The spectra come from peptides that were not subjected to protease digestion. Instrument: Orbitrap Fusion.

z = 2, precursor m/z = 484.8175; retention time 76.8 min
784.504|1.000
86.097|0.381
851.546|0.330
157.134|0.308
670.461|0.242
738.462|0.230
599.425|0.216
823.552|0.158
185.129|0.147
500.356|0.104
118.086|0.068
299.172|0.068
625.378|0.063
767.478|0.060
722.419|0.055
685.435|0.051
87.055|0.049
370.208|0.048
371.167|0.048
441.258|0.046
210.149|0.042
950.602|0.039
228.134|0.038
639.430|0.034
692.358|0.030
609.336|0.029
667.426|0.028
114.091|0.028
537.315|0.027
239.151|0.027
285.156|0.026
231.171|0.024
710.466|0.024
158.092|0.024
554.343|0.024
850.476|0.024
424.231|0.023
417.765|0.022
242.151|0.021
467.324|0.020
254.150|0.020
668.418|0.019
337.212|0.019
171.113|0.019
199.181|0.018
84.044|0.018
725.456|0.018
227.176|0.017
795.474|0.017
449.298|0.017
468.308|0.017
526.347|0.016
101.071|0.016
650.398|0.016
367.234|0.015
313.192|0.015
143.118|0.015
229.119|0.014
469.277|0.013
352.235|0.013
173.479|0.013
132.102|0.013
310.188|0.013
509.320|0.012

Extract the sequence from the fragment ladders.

The precursor ion at m/z 484.8175 carries charge 2+, so its neutral mass is 967.620 Da.

In the y series, reading runs from the C-terminus and begins at water plus a proton (19.018):
y1 118.086: +99.068 = V
y2 231.171: +113.085 = L/I
y4 500.356: +269.185 = possibly L/I + R
y5 599.425: +99.069 = V
y6 670.461: +71.036 = A
y7 784.504: +114.043 = N
Last y ion to whole peptide (MH+): 184.12 = possibly A + L/I

b series, reading in from the N-terminus, initial value a proton (1.007):
b2 185.129: +184.122 = possibly A + L/I
b3 299.172: +114.043 = N
b4 370.208: +71.036 = A
b5 469.277: +99.069 = V
b6 625.378: +156.101 = R
b7 738.462: +113.084 = L/I
b8 851.546: +113.084 = L/I
Step from the final b ion to the whole peptide (MH+ - H2O): 99.07 = V

These steps get as far as (184.122 Da)NAVRLLV, leaving the gaps open. L = Leu or Ile.

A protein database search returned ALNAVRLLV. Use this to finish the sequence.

184.122 Da is AL, whose residues add up to 184.121.
Peptide mass: 967.618 Da (calculated).

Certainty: 99%
Identified fragments: 86.097 Imm-L/I, 87.055 Imm-N, 118.086 y1, 143.118 int AV-CO, 157.134 a2, 171.113 int AV, 185.129 b2, 199.181 int LL-CO, 227.176 int LL, 228.134 int LN, 231.171 y2, 285.156 int NAV, 299.172 b3, 313.192 b6++, 370.208 b4, 417.765 b8-NH3++, 441.258 int NAVR, 449.298 y8++, 469.277 b5, 500.356 y4, 599.425 y5, 625.378 b6, 670.461 y6, 710.466 a7, 738.462 b7, 767.478 y7-NH3, 784.504 y7, 823.552 a8, 851.546 b8
Probably mixed in: NQPGVLIQV, 2+, precursor 484.28. Ions: 609.336 b6, 722.419 b7, 725.456 y7, 850.476 b8